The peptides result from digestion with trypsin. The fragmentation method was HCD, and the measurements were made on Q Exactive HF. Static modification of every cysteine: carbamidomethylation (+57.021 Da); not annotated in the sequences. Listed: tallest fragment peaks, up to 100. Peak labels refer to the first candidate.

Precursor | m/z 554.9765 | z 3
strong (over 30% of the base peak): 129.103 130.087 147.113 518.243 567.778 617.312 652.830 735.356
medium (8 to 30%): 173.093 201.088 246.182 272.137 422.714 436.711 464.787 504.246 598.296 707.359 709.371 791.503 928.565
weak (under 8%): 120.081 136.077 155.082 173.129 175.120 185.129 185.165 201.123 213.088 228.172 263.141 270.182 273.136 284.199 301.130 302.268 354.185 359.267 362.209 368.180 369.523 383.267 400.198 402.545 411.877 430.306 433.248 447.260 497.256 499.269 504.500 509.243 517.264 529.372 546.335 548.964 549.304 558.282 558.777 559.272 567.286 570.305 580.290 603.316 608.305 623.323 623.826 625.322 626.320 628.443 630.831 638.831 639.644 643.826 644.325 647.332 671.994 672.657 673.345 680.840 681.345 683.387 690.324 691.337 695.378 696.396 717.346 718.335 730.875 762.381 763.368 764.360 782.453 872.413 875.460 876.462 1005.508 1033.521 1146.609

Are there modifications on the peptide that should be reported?
No, there is none to report.

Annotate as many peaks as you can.
147.113 [y(1) +K]; 246.182 [y(2) +V]; 359.267 [y(3) +L]; 430.306 [y(4) +A]; 529.372 [y(5) +V]; 628.443 [y(6) +V]; 791.503 [y(7) +Y]; 928.565 [y(8) +H]; 464.787 [y(8)²⁺]; 696.396 [y(12)²⁺]; 272.137 [b(2) +RD]; 598.296 [b(5) +PQT]; 735.356 [b(6) +H]; 368.180 [b(6)²⁺]; 872.413 [b(7) +H]; 436.711 [b(7)²⁺]; 518.243 [b(8)²⁺ +Y]; 567.778 [b(9)²⁺ +V]; 617.312 [b(10)²⁺ +V]; 652.830 [b(11)²⁺ +A]; 709.371 [b(12)²⁺ +L]; 129.103 [y(1)-H2O]; 130.087 [y(1)-NH3]; 228.172 [y(2)-H2O]; 580.290 [b(5)-H2O]; 717.346 [b(6)-H2O]; 718.335 [b(6)-NH3]; 509.243 [b(8)-H2O²⁺]; 558.777 [b(9)-H2O²⁺]; 608.305 [b(10)-H2O²⁺]; 643.826 [b(11)-H2O²⁺]; 570.305 [a(5)]; 707.359 [a(6)]; 549.304 [prec-NH3³⁺]; 185.129 [int(AL)]; 213.088 [int(DP)]; 263.141 [int(YV)]; 270.182 [int(VVA)]; 273.136 [int(HY-CO)]; 284.199 [int(VAL)]; 301.130 [int(HY)]; 362.209 [int(YVV)]; 383.267 [int(VVAL)]; 400.198 [int(HYV)]; 433.248 [int(YVVA)]; 499.269 [int(HYVV)]; 136.077 [Y immonium]; 644.325 [b(11)-H2O²⁺+i]

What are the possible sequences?
1. RDPQTHHYVVALVK - confident

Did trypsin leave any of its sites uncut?
The chain stayed uncut after R1, which makes 1.

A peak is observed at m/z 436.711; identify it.
The ion observed at m/z 436.711 is b(7)²⁺. It represents the first 7 residues (RDPQTHH), charge 2+.